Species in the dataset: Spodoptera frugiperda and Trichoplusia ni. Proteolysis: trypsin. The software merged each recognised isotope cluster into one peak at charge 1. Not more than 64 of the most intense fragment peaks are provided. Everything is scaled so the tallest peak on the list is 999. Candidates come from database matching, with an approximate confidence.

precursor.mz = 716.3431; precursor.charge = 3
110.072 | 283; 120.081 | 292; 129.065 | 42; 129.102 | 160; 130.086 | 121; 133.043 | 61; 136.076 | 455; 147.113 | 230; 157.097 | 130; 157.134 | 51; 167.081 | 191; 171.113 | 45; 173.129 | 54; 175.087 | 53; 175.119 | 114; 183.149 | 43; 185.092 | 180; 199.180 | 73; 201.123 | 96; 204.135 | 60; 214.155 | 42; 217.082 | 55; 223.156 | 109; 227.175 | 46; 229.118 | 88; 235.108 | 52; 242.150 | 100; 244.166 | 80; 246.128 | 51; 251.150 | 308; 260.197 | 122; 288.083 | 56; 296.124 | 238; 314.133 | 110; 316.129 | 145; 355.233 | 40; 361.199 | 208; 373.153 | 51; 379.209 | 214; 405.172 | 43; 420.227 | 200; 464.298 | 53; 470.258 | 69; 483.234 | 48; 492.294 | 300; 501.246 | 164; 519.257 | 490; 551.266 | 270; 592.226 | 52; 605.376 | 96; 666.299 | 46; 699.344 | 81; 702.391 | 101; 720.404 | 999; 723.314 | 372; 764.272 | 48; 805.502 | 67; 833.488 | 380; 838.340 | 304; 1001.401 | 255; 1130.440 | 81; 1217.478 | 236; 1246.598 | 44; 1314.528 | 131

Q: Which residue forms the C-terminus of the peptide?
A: That is lysine (K).

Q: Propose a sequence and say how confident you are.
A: HLQILDIPSEYDGDMC[Carbamidomethyl]LK
Match confidence: firm
Could also be: none found

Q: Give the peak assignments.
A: 147.11: y1, 260.20: y2, 420.23: y3, 551.27: y4, 666.30: y5, 723.31: y6, 838.34: y7, 1001.40: y8, 1130.44: y9, 1217.48: y10, 1314.53: y11, 251.15: b2, 379.21: b3, 492.29: b4, 605.38: b5, 720.40: b6, 833.49: b7, 129.10: y1-H2O, 130.09: y1-NH3, 361.20: b3-H2O, 702.39: b6-H2O, 223.16: a2, 464.30: a4, 157.10: int(PS-CO), 167.08: int(PS-H2O), 185.09: int(PS), 199.18: int(IL-CO), 201.12: int(LD-CO), 214.16: int(LQ-CO), 217.08: int(SE), 227.18: int(IL), 229.12: int(LD), 242.15: int(LQ), 288.08: int(DGD), 296.12: int(PSE-H2O), 314.13: int(PSE), 355.23: int(LQI), 470.26: int(QILD), 592.23: int(PSEYD), 110.07: immonium H, 133.04: immonium C(cam), 136.08: immonium Y